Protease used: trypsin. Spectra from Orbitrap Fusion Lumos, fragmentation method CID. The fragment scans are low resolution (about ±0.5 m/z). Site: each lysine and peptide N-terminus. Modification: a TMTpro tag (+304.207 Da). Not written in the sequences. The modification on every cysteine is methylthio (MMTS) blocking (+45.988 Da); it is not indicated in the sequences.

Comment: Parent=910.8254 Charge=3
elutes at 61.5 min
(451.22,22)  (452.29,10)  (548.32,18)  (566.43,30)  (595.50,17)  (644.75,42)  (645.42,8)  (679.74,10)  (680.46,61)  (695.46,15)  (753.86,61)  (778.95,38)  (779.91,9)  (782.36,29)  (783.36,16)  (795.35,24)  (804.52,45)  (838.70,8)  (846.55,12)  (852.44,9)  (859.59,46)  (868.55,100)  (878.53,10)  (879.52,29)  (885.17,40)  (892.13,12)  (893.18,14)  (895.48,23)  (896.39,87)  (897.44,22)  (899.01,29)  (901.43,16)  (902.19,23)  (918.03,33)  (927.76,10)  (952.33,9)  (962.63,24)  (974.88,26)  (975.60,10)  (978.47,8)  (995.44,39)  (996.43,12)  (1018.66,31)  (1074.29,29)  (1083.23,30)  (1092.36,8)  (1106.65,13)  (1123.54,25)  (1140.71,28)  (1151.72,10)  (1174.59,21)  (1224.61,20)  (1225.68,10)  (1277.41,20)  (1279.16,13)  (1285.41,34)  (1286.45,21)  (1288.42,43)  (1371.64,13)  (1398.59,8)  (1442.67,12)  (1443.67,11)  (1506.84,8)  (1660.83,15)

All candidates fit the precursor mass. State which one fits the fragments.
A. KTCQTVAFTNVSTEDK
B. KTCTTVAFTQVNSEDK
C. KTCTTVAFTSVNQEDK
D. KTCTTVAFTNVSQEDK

Best fit: B

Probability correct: 99%
Fragment assignments: y1 (451.22); y2 (566.43); y3 (695.46); y4 (782.36); y5 (896.39); y6 (995.44); y7 (1123.54); y8 (1224.61); y9 (1371.64); y10 (1442.67); b5(2+) (595.50); b6(2+) (644.75); b7(2+) (680.46); b8 (1506.84); b8(2+) (753.86); b9(2+) (804.52); b10(2+) (868.55); b11(2+) (918.03); b12(2+) (974.88); b13(2+) (1018.66); b14(2+) (1083.23); b15(2+) (1140.71); y2-H2O (548.32); y6-NH3 (978.47); b9-H2O(2+) (795.35); b10-H2O(2+) (859.59); y4 M+1 (783.36); y5 M+1 (897.44); y6 M+1 (996.43); y8 M+1 (1225.68); y10 M+1 (1443.67)